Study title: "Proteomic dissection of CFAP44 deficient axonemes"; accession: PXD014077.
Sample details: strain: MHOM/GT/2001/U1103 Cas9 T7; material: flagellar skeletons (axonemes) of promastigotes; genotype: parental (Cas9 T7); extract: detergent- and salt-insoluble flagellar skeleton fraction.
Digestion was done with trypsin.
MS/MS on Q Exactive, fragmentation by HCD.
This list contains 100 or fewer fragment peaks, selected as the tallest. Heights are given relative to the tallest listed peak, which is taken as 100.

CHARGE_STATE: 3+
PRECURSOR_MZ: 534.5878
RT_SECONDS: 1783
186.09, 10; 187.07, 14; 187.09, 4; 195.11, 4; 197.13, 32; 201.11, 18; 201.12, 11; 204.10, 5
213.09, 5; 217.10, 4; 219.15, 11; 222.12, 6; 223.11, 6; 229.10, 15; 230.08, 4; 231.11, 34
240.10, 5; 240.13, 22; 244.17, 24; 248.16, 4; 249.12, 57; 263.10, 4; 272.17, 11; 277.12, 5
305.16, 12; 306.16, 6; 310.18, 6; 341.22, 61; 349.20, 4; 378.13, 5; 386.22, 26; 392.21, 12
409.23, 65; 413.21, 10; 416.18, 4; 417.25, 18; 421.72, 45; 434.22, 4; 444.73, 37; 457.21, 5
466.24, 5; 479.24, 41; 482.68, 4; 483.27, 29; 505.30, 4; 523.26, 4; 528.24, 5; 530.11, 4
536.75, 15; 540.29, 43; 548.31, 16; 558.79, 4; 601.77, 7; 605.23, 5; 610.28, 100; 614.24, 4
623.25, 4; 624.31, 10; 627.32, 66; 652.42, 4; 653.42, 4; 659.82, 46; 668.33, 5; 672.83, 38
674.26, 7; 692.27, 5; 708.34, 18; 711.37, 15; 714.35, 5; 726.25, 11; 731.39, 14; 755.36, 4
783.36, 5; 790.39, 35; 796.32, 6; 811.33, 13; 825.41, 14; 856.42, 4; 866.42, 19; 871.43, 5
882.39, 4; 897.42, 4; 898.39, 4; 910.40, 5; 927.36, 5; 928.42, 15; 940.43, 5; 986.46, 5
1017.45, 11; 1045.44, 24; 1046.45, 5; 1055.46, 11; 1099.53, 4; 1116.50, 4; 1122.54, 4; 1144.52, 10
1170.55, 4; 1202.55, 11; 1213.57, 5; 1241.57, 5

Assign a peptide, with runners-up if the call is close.
ADPVFDDNYRPHR (0.99)

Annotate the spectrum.
mz,ion
187.07,b2+
378.13,internal-FDD
392.21,y3-NH3+
409.23,y3+
413.21,y6-NH3++
421.72,y6++
434.22,internal-NYR
479.24,y7++
528.24,y8-NH3++
536.75,y8++
548.31,y4-NH3+
601.77,y9-NH3++
610.28,y9++
659.82,y10++
708.34,y11++
711.37,y5-NH3+
825.41,y6-NH3+
940.43,y7-NH3+
1055.46,y8-NH3+

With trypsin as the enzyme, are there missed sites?
None were missed.

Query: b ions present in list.
b2.

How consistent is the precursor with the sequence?
Computed m/z 534.5867, giving +2.1 ppm error.